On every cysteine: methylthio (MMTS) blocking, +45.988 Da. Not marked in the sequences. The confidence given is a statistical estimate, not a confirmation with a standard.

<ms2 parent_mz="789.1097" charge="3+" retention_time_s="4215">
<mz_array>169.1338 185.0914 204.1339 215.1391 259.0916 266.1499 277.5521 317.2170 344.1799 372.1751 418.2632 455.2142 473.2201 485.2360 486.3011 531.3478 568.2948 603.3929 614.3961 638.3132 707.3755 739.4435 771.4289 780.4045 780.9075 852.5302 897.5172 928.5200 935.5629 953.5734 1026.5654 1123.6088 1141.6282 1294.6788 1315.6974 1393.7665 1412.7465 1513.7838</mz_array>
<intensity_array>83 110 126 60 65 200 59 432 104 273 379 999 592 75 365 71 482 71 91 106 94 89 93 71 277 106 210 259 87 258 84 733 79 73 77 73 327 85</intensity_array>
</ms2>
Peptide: KALANQLLTPSSNVSTHTLNKK (0.90)
Calculated mass: 2364.3125 Da; Explained intensity: 28%; Protein: DNA-directed RNA polymerase I subunit RPA190 (RPA190, P10964); Residues: 555-576; Stretches of unproven order: K1-L7, N13-V14, S15-K22
Labelled peaks:
485.2360  int. PSSNV
739.4435  b7
852.5302  b8
928.5200  y8
935.5629  b9-18
953.5734  b9
1123.6088  y10-18
1141.6282  y10
1315.6974  y12
1412.7465  y13
1513.7838  y14

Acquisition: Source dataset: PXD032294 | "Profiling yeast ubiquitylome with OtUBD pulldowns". Biological source: Saccharomyces cerevisiae. Recorded for this sample: material: whole cell lysate, affinity pulldown eluate; medium: YPD; time: mid-exponential phase. The peptides come from proteins digested with trypsin. Run on Q Exactive.